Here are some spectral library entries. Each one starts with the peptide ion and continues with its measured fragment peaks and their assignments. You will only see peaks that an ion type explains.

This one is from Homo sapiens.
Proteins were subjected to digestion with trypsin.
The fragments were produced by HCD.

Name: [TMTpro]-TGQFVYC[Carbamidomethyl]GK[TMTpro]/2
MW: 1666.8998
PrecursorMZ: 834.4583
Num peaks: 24
120.081 9 imm. F
136.075 13 imm. Y
186.087 6 internal GQ
305.215 57 cleaved tag
378.268 8 a1+
406.264 28 b1+
451.321 73 y1+
463.285 18 b2+
508.343 100 y2+
563.348 19 a3+
591.342 59 b3+
668.374 53 y3+
710.419 25 a4+
738.411 71 b4+
809.484 22 a5+
831.436 78 y4+
837.480 92 b5+
930.506 23 y5+
972.553 12 a6+
1000.541 36 b6+
1077.579 21 y6+
1132.579 8 a7+
1160.581 14 b7+
1262.661 12 y8+
Estimated confidence: 0.99

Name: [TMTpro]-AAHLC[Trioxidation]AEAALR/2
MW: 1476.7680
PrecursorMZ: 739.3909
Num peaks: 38
110.071 4 imm. H
112.087 2 imm. R-NH3
157.108 2 y1-H2O+
157.133 3 internal AL-CO
158.092 8 y1-NH3+
175.119 63 y1+
185.128 3 internal AL
271.176 11 y2-NH3+
272.124 6 internal AEA
288.203 48 y2+
305.215 6 cleaved tag
342.213 5 y3-NH3+
343.161 3 internal AEAA
348.257 9 a1+
359.240 81 y3+
376.252 35 b1+
413.250 3 y4-NH3+
419.295 4 a2+
424.717 3 b5++
430.276 79 y4+
447.289 35 b2+
524.756 3 b7++
541.308 8 y5-H2O+
556.353 19 a3+
559.318 66 y5+
584.348 61 b3+
612.343 4 y6-H2O+
630.355 100 y6+
669.437 13 a4+
679.419 2 b4-H2O+
697.432 59 b4+
781.349 4 y7+
848.427 4 b5+
919.462 5 b6+
1031.492 3 y9+
1048.505 6 b7+
1102.531 2 y10+
1119.539 2 b8+
Estimated confidence: 0.90

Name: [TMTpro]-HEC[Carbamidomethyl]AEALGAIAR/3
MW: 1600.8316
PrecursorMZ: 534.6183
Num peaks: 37
110.071 23 imm. H
158.092 13 y1-NH3+
173.092 9 internal AE-CO
175.119 45 y1+
201.086 13 internal AE
204.080 7 internal C[Carbamidomethyl]A-CO
221.641 47 b1++
229.129 17 y2-NH3+
232.076 7 internal C[Carbamidomethyl]A
242.149 23 internal ALG
246.156 7 y2+
286.162 42 b2++
290.081 7 internal EC[Carbamidomethyl]
305.214 14 cleaved tag
313.187 12 internal ALGA
342.213 7 y3-NH3+
343.108 6 internal EC[Carbamidomethyl]A-H2O
361.117 9 internal EC[Carbamidomethyl]A
366.177 100 b3++
401.696 41 b4++
414.279 25 a1+
430.276 13 y4+
442.274 79 b1+
466.217 56 b5++
487.297 96 y5+
501.736 22 b6++
543.321 9 a2+
571.316 46 b2+
600.381 59 y6+
671.418 72 y7+
731.348 9 b3+
782.448 11 y8-H2O+
800.460 39 y8+
871.497 33 y9+
931.429 6 b5+
1031.525 18 y10+
1160.572 9 y11+
Estimated confidence: 0.99

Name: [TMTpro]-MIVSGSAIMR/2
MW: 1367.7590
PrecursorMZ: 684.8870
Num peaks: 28
112.087 8 imm. R-NH3
158.092 16 y1-NH3+
175.119 100 y1+
289.133 23 y2-NH3+
303.129 12 internal SGSA
305.215 19 cleaved tag
306.159 14 y2+
408.262 22 a1+
419.243 6 y3+
436.256 57 b1+
490.279 8 y4+
521.343 7 a2+
549.339 42 b2+
634.330 12 y6+
648.407 37 b3+
675.879 6 precursor-H2O++
704.339 5 y7-NH3+
721.363 32 y7+
735.437 11 b4+
792.460 10 b5+
820.432 37 y8+
861.482 15 b6-H2O+
879.491 22 b6+
922.533 6 a7+
932.522 14 b7-H2O+
933.516 46 y9+
950.529 44 b7+
1063.611 16 b8+
Estimated confidence: 0.99

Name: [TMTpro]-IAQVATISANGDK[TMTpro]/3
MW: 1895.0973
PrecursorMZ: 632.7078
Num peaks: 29
155.081 6 internal AT-H2O
159.076 5 internal SA
173.092 6 internal AT
183.112 4 internal IS-H2O
187.144 8 internal TI-CO
200.103 3 internal AQ
201.123 5 internal IS
215.139 4 internal TI
305.215 13 cleaved tag
390.304 5 a1+
418.300 19 b1+
451.321 36 y1+
489.336 24 b2+
566.348 12 y2+
589.404 5 a3+
605.352 3 y3-H2O+
617.395 100 b3+
623.369 27 y3+
688.470 5 a4+
716.463 37 b4+
720.384 9 y4-NH3+
737.412 22 y4+
787.500 28 b5+
791.422 5 y5-NH3+
808.449 11 y5+
870.537 33 b6-H2O+
878.455 10 y6-NH3+
888.548 16 b6+
895.481 17 y6+
Estimated confidence: 0.99